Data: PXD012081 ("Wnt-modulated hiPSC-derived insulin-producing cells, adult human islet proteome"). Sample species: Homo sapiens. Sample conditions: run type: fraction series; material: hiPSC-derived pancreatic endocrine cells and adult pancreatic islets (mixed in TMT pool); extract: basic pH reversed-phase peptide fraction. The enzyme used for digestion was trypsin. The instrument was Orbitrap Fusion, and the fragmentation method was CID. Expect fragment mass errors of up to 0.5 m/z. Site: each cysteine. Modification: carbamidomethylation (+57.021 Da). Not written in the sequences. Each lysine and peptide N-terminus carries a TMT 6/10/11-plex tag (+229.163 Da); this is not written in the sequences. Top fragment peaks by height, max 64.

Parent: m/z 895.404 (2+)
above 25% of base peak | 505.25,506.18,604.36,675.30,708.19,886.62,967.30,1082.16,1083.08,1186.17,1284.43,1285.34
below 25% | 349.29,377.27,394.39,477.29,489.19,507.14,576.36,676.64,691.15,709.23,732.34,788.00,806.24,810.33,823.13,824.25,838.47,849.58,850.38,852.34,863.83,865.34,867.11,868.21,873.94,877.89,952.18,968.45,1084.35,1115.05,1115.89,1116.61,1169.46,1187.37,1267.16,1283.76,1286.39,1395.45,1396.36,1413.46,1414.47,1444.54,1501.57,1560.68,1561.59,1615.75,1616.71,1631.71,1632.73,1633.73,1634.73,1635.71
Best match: FQVAYEDSDCGNR
Posterior probability: 99%
Runners-up: none in contention
Modifications: only the fixed ones
Theoretical neutral mass: 1788.7940 Da
Cleavages seen: 12 of 12
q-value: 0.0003
From protein: Atrial natriuretic peptide receptor 3 (NPR3, P17342)
Location: 99-111
Protein's organism: Homo sapiens
Fragment assignments:
- 349.29: a1
- 377.27: b1
- 477.29: a2
- 489.19: y4-NH3
- 505.25: b2
- 506.18: y4
- 507.14: y4 iso1
- 576.36: a3
- 604.36: b3
- 675.30: b4
- 691.15: y6-NH3
- 708.19: y6
- 709.23: y6 iso1
- 806.24: y7-NH3
- 810.33: a5
- 823.13: y7
- 824.25: y7 iso1
- 838.47: b5
- 952.18: y8
- 967.30: b6
- 968.45: b6 iso1
- 1082.16: b7
- 1083.08: b7 iso1
- 1115.05: y9
- 1115.89: y9 iso1
- 1169.46: b8
- 1186.17: y10
- 1187.37: y10 iso1
- 1284.43: b9
- 1285.34: y11
- 1286.39: y11 iso1
- 1395.45: y12-H2O
- 1396.36: y12-NH3
- 1413.46: y12
- 1414.47: y12 iso1
- 1444.54: b10
- 1501.57: b11
- 1615.75: b12
- 1616.71: b12 iso1